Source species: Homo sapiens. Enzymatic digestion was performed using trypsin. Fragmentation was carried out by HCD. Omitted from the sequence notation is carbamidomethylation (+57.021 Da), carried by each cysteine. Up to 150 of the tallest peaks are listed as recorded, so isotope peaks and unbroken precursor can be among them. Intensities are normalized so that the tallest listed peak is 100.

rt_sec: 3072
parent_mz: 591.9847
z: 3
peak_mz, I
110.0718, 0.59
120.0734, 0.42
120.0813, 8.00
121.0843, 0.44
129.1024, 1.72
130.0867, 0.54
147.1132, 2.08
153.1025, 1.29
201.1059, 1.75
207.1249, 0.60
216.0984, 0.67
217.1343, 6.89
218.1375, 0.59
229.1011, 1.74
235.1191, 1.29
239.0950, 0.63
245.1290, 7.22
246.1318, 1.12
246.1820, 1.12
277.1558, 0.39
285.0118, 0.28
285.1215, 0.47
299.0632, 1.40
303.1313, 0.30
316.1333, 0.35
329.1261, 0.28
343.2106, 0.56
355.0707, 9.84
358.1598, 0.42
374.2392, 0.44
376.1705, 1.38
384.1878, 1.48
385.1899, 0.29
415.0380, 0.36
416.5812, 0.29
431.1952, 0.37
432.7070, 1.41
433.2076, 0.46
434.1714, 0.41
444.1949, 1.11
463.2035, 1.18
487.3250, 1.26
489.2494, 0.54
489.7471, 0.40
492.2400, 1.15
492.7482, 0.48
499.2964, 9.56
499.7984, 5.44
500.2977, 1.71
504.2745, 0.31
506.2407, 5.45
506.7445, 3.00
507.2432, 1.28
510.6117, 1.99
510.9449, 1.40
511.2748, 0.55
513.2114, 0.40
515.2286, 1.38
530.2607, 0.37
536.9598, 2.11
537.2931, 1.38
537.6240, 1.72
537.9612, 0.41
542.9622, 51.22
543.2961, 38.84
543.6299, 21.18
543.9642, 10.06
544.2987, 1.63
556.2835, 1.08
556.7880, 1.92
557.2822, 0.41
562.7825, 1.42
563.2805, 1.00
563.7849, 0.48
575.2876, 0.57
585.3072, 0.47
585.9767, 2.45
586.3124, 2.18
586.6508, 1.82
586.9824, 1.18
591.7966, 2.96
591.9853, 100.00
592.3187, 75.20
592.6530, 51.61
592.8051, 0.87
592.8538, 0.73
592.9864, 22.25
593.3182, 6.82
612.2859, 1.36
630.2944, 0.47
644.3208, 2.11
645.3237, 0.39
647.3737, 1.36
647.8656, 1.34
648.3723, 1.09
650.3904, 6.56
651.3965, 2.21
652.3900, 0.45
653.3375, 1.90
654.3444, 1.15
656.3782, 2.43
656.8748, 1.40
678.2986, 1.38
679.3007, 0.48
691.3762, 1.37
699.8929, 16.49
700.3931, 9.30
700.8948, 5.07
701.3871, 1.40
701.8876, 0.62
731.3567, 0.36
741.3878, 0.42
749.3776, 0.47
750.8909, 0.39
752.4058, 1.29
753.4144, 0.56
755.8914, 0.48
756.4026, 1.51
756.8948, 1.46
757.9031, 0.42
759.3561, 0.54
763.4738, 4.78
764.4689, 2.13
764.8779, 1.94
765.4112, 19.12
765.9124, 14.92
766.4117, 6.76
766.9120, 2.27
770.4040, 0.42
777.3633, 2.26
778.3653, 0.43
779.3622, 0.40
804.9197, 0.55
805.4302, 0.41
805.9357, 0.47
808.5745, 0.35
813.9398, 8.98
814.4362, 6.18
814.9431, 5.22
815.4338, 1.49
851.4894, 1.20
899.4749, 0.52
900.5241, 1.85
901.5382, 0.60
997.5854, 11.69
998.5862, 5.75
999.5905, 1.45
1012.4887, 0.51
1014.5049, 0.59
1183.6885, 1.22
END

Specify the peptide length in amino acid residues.
15 residues in total.

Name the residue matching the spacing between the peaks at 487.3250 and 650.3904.
Delta = 163.0654; match: tyrosine (Y) (residue mass 163.0633).

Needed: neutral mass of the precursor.
Subtract 1.00728 from the m/z and multiply the result by 3: 1772.932 Da.

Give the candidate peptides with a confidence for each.
FPMSQSVPHIYIQVK, probability 99%

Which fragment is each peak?
y1 at 147.1132, y2 at 246.1820, y3 at 374.2392, y4 at 487.3250, y5 at 650.3904, y6 at 763.4738, y8 at 997.5854, y8^2 at 499.2964, y10 at 1183.6885, y11^2 at 656.3782, y12^2 at 699.8929, y13^2 at 765.4112, y13^3 at 510.6117, y14^2 at 813.9398, y14^3 at 542.9622, b2 at 245.1290, b3 at 376.1705, b4 at 463.2035, b6 at 678.2986, b7 at 777.3633, b9^2 at 506.2407, b10^2 at 562.7825, b11^2 at 644.3208, y1-H2O at 129.1024, y1-NH3 at 130.0867, y11-H2O^2 at 647.3737, y11-NH3^2 at 647.8656, y12-NH3^2 at 691.3762, y13-H2O^2 at 756.4026, y13-NH3^2 at 756.8948, b3-H2O at 358.1598, b7-H2O at 759.3561, a2 at 217.1343, p-H2O^3 at 585.9767, p^3 at 591.9853, PM-CO internal at 201.1059, PH-CO internal at 207.1249, SQ internal at 216.0984, PM internal at 229.1011, PH internal at 235.1191, IY internal at 277.1558, SQS-H2O internal at 285.1215, SQS internal at 303.1313, PMS internal at 316.1333, MSQS internal at 434.1714, PMSQ internal at 444.1949, PMSQSV internal at 630.2944, PHIYIQ internal at 752.4058, Imm-H at 110.0718, Imm-F at 120.0813, Imm-F+i at 121.0843, a2+i at 218.1375, b2+i at 246.1318, y8^2+i at 499.7984, y8^2+2i at 500.2977, b9^2+i at 506.7445, b9^2+2i at 507.2432, y13^3+i at 510.9449, y13^3+2i at 511.2748, y14^3+i at 543.2961, y14^3+2i at 543.6299, y14^3+3i at 543.9642, b10^2+i at 563.2805, b10^2+2i at 563.7849, p-H2O^3+i at 586.3124, p-H2O^3+2i at 586.6508, p-H2O^3+3i at 586.9824, p^3+i at 592.3187, p^3+2i at 592.6530, p^3+3i at 592.9864, y11-NH3^2+i at 648.3723, y5+i at 651.3965, y11^2+i at 656.8748, b6+i at 679.3007, y12^2+i at 700.3931, y12^2+2i at 700.8948, PHIYIQ internal+i at 753.4144, y13^2+i at 765.9124, y13^2+2i at 766.4117, y13^2+3i at 766.9120, b7+i at 778.3653, b7+2i at 779.3622, y14^2+i at 814.4362, y14^2+2i at 814.9431, y8+i at 998.5862, y8+2i at 999.5905